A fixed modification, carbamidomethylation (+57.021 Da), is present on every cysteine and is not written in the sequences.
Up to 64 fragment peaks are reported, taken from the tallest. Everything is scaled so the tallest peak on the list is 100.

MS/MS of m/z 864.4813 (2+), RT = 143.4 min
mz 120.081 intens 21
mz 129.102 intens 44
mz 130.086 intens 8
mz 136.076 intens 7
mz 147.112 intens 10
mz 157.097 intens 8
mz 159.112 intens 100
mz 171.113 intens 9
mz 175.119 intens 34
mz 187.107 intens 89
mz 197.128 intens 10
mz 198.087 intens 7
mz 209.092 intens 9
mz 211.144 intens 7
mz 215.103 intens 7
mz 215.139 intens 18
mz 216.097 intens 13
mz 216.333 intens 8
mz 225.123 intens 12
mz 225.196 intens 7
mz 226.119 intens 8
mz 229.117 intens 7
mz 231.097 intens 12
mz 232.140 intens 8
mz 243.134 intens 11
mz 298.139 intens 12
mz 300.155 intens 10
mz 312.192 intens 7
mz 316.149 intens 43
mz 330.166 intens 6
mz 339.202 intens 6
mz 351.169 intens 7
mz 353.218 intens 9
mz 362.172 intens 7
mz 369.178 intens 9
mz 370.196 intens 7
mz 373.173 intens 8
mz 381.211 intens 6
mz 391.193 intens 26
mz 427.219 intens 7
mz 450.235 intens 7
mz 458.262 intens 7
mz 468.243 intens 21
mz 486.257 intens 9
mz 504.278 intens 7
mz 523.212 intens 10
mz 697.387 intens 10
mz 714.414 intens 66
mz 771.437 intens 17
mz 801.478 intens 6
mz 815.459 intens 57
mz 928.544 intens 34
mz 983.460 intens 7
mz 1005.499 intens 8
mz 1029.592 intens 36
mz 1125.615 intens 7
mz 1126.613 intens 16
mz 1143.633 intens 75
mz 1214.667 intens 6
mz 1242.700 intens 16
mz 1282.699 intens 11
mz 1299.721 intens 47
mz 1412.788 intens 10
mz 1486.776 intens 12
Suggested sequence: SVELGVNTITPLISER, probability 99%
Mods: none | Molecular formula: C75H130N20O26 | Calculated monoisotopic mass: 1726.9465 Da | Precursor mass error: +0.9 ppm | Backbone bonds with an ion: 12 of 15 | Measured neutral mass: 1726.948 Da | Order not fixed by the main ion series: S1-V2, P11-L12, S14-E15
Ions assigned: {"175.119": "y1+", "391.193": "y3+", "504.278": "y4+", "714.414": "y6+", "815.459": "y7+", "928.544": "y8+", "1029.592": "y9+", "1143.633": "y10+", "1242.700": "y11+", "1299.721": "y12+", "771.437": "y14++", "187.107": "b2+", "316.149": "b3+", "486.257": "b5+", "697.387": "y6-NH3+", "1125.615": "y10-H2O+", "1126.613": "y10-NH3+", "1282.699": "y12-NH3+", "298.139": "b3-H2O+", "468.243": "b5-H2O+", "159.112": "a2+", "458.262": "a5+", "129.102": "internal GV-CO", "157.097": "internal GV", "171.113": "internal LG", "197.128": "internal TI-H2O", "198.087": "internal NT-H2O", "211.144": "internal PL", "215.139": "internal TI", "216.097": "internal NT", "225.123": "internal EL-H2O", "229.117": "internal VE", "243.134": "internal EL", "300.155": "internal ELG", "312.192": "internal ITP", "330.166": "internal ISE"}

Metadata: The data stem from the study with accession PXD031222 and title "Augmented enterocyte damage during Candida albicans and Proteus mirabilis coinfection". The study's record names Candida albicans and Proteus mirabilis HI4320. Sample conditions: strain: HI4320; medium: KBM cell culture medium; treatment: none (unconditioned medium); time: 5 h. Proteins were subjected to digestion with trypsin. The mass spectrometer was Q Exactive HF.